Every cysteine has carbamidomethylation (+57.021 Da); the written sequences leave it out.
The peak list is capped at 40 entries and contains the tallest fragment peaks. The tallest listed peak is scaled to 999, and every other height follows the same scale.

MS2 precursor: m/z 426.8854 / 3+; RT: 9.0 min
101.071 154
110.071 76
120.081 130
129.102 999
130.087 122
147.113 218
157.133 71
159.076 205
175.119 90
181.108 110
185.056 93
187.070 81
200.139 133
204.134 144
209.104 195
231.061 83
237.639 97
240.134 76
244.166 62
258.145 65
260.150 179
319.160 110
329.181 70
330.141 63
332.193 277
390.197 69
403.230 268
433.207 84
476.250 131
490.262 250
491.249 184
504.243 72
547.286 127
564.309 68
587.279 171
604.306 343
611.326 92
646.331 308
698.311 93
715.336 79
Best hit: AKEFAQNSAGQK
Match probability: 99%
Other possibilities: none
Calculated mass: 1277.6364 Da
Precursor mass error: -1.6 ppm
Explained intensity: 58%
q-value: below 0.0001
Residues whose order the peaks leave open: A1-K2, G10-Q11
Assignments:
101.071 154 imm. Q
110.071 76 ?
120.081 130 imm. F
129.102 999 y1-H2O
130.087 122 y1-NH3
147.113 218 y1
157.133 71 ?
159.076 205 ?
175.119 90 ?
181.108 110 ?
185.056 93 ?
187.070 81 ?
200.139 133 b2
204.134 144 ?
209.104 195 ?
231.061 83 ?
237.639 97 ?
240.134 76 ?
244.166 62 ?
258.145 65 y2-NH3
260.150 179 ?
319.160 110 ?
329.181 70 b3
330.141 63 internal QNS
332.193 277 y3
390.197 69 ?
403.230 268 y4
433.207 84 ?
476.250 131 b4
490.262 250 y5
491.249 184 ?
504.243 72 ?
547.286 127 b5
564.309 68 ?
587.279 171 y6-NH3
604.306 343 y6
611.326 92 ?
646.331 308 ?
698.311 93 ?
715.336 79 y7-NH3

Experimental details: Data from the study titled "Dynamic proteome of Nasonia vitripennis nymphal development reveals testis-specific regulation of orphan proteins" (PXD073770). The sample analysed here came from Nasonia vitripennis. Proteins were cut into peptides with trypsin. For these measurements the instrument was Q Exactive HF.